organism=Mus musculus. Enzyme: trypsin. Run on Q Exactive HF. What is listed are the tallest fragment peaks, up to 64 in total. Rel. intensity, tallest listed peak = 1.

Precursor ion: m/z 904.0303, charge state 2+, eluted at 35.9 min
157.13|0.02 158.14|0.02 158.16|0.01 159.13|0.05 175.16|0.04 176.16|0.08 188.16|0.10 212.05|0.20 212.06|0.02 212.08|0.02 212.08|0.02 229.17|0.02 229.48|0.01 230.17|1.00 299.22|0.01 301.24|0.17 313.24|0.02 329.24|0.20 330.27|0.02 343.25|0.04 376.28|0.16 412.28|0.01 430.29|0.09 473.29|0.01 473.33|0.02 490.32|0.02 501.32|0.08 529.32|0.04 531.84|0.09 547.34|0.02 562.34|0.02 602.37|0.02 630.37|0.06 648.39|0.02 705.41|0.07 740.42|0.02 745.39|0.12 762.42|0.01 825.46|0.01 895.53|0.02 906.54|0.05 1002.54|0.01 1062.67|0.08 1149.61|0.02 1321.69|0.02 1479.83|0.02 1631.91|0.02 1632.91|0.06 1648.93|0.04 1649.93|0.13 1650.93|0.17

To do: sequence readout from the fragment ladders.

The precursor, m/z 904.0303 with charge state 2+, has neutral mass 1806.046 Da.

y ions, from the C-terminus, starting at water plus a proton (19.018):
y1 376.28: +357.26 = K(+229.16)
y2 490.32: +114.04 = N
y3 547.34: +57.02 = G
y4 648.39: +101.05 = T
y5 705.41: +57.02 = G
y6 1062.67: +357.26 = K(+229.16)
Delta (MH+ - last y): 744.38 = an open gap

Starting from a proton (1.007), the b series reads from the N-terminus:
b1 329.24: +328.23 = V with the terminal +229.16
b2 430.29: +101.05 = T
b3 501.32: +71.03 = A
b4 630.37: +129.05 = E
b5 745.39: +115.02 = D

Calculated mass 1806.046 Da; matched peptide (tmt)-VTAEDK(tmt)GTGNK(tmt).

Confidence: 99%
Ion assignments:
230.17,intact tag
301.24,a1
329.24,b1
376.28,y1
412.28,b2-H2O
430.29,b2
473.29,y2-NH3
473.33,a3
490.32,y2
501.32,b3
531.84,y6 2+
547.34,y3
602.37,a4
630.37,b4
648.39,y4
705.41,y5
745.39,b5
1062.67,y6